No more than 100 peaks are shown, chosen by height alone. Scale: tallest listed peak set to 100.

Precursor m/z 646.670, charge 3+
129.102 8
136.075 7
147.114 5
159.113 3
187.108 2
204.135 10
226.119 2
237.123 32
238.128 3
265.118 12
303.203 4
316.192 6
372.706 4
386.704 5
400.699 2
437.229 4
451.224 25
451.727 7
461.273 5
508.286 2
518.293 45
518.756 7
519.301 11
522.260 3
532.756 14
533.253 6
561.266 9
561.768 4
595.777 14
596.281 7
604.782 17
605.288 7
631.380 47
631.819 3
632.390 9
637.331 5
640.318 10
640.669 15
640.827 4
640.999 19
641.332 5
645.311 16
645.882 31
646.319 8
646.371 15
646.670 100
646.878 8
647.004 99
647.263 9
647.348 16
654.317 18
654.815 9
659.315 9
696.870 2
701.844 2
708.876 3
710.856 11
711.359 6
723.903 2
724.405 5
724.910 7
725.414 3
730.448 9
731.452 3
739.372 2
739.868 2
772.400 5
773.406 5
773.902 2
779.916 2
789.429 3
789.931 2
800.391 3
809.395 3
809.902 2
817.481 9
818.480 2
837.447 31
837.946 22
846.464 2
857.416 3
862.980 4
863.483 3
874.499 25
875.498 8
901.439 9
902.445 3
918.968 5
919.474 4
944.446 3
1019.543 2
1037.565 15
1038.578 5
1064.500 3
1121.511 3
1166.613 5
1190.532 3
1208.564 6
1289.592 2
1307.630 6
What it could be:
1. TYKEHLEYGSVLGGTVGK	0.99
Modified residues: none
Molecular formula: C87H136N22O28
Monoisotopic mass: 1936.9894 Da
Matched intensity: 79%
Bond coverage: 16 of 17
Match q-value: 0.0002
Protein match: Pre-mRNA-splicing factor prp5 (prp5, O13615)
Residues: 49-66
Species: Schizosaccharomyces pombe
Measured neutral mass: 1936.988 Da
Assignments: prec+++ (646.670) | prec+++ isotope (647.004) | y7 (631.380) | y6 (518.293) | a2 (237.123) | y16++ (837.447) | b7++ (451.224) | y10 (874.499) | y16++ isotope (837.946) | prec-NH3+++ (640.999) | b11++ (654.317) | b10++ (604.782) | y11 (1037.565) | prec-H2O+++ (640.669) | b8++ (532.756) | b10-H2O++ (595.777) | b2 (265.118) | b12++ (710.856) | y6 isotope (519.301) | y2 (204.135) | y9 (817.481) | y8 (730.448) | b9++ (561.266) | b7 (901.439) | b11++ isotope (654.815) | b5 (659.315) | y1-H2O (129.102) | y10 isotope (875.498) | b10-H2O++ isotope (596.281) | b10++ isotope (605.288) | immonium Y (136.075) | b7++ isotope (451.727) | y7++ (316.192) | b10 (1208.564) | b8++ isotope (533.253) | b11 (1307.630) | b12++ isotope (711.359) | y12 (1166.613) | y5 (461.273) | prec-NH3+++ isotope (641.332) | b6++ (386.704) | y17++ (918.968) | y15++ (773.406) | b6 (772.400) | y1 (147.114) | y3 (303.203) | b9++ isotope (561.768) | y17++ isotope (919.474) | b9 (1121.511) | b8 (1064.500) | b10-H2O (1190.532) | b7 isotope (902.445) | b15-H2O++ (809.395) | a2 isotope (238.128) | b4 (522.260) | y14++ (708.876) | y8 isotope (731.452) | y9 isotope (818.480) | b12-H2O++ (701.844) | y15++ isotope (773.902) | y2-NH3 (187.108) | KEHL internal (508.286) | b15-H2O++ isotope (809.902) | b13++ isotope (739.868) | b13++ (739.372) | y11-H2O (1019.543)

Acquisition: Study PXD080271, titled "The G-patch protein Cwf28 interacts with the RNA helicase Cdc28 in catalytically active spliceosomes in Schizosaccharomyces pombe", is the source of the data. The sample under study is from Schizosaccharomyces pombe. Experimental condition: strain: h- cwf28-TAP::KanMX4; genotype: Cwf28 C-terminally TAP-tagged; material: tandem affinity purification eluate from cells; treatment: bait: Cwf28-TAP; medium: YE + 5S, 32 °C; extract: tandem affinity purification, tryptic digest. Digest: trypsin. How were the spectra acquired? On LTQ Orbitrap Elite, using HCD.